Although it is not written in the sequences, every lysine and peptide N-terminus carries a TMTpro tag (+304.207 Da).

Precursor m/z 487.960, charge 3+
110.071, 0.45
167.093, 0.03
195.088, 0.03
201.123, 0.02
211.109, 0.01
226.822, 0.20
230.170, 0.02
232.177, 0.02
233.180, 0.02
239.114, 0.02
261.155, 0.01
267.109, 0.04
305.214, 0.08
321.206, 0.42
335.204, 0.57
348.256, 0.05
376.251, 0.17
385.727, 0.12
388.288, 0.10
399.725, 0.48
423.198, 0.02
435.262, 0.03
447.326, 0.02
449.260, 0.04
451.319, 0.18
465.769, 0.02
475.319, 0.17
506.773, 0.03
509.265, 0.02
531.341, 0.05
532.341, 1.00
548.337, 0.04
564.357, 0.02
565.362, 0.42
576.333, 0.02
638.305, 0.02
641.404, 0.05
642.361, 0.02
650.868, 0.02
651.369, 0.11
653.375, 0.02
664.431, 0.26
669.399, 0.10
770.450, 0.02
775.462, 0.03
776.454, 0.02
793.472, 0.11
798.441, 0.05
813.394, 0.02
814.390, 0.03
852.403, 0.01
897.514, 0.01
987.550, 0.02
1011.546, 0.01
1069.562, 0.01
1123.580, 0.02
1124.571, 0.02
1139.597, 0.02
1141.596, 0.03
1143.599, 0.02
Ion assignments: [(451.319, "y1+ +K"), (565.362, "y2+ +N"), (664.431, "y3+ +V"), (793.472, "y4+ +E"), (465.769, "y5++ +H"), (987.550, "y6+ +G"), (376.251, "b1+ +A"), (475.319, "b2+ +V"), (532.341, "b3+ +G"), (669.399, "b4+ +H"), (335.204, "b4++"), (798.441, "b5+ +E"), (399.725, "b5++"), (897.514, "b6+ +V"), (449.260, "b6++"), (1011.546, "b7+ +N"), (548.337, "y2-NH3+"), (775.462, "y4-H2O+"), (776.454, "y4-NH3+"), (348.256, "a1+"), (447.326, "a2+"), (641.404, "a4+"), (770.450, "a5+"), (167.093, "int. GH-CO"), (195.088, "int. GH"), (239.114, "int. HE-CO"), (267.109, "int. HE"), (423.198, "int. VGHE"), (110.071, "H immonium"), (305.214, "tag ion")]
ID: AVGHEVNK [0.99]
Modified residues: only the fixed ones | Formula: C52[13C]14H110N14[15N]4O18 | Bond coverage: 7 of 7 | Observed mass: 1460.858 Da | Order not fixed by the main ion series: none

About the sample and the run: enzyme=trypsin. MS/MS acquired on Orbitrap Fusion Lumos.